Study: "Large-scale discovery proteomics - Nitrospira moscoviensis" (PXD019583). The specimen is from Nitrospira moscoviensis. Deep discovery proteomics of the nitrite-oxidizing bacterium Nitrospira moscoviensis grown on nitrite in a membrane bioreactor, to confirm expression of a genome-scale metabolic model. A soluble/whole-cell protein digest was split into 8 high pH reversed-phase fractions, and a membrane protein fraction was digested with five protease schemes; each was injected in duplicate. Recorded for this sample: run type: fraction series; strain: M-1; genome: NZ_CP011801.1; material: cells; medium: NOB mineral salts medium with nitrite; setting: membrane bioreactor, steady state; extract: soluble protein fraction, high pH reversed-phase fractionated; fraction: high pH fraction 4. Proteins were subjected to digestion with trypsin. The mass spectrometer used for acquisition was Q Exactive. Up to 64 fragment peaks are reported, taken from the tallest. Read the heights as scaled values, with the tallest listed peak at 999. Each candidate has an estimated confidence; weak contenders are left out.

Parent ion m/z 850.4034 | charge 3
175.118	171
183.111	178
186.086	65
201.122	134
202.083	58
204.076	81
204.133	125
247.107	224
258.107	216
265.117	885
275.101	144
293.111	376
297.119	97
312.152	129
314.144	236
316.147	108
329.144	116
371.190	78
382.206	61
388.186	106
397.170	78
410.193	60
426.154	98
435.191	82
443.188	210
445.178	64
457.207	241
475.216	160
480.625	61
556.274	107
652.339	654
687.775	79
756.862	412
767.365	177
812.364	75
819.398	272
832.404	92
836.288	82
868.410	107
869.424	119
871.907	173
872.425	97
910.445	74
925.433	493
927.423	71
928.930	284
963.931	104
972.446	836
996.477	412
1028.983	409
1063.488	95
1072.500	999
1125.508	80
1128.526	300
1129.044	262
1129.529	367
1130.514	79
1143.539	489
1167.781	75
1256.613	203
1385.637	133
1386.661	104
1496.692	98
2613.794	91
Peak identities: y3+ 316.147, y7+ 819.398, y10+ 1128.526, y13++ 756.862, y15++ 871.907, y16++ 928.930, y17++ 972.446, y18++ 1028.983, y19++ 1072.500, y20++ 1129.044, b2+ 293.111, y17-NH3++ 963.931, y19-H2O++ 1063.488, b2-H2O+ 275.101, b3-H2O+ 388.186, b4-H2O+ 475.216, a2+ 265.117, int. LS-H2O 183.111, int. LS 201.122, y10+ M+1 1129.529
Candidate peptides:
1. EYLSLSNTEPMRPPDRPYSPAE (90%)
Calculated mass: 2548.1904 Da | Protein: J domain-containing protein (NITMOv2_2097, A0A0K2GCD5) | Position in protein: 188-209 | Protein's organism: Nitrospira moscoviensis | Order not shown by the fragments: E1-Y2, T8-E9, P10-R12, P13-D15, R16-S19, P20-E22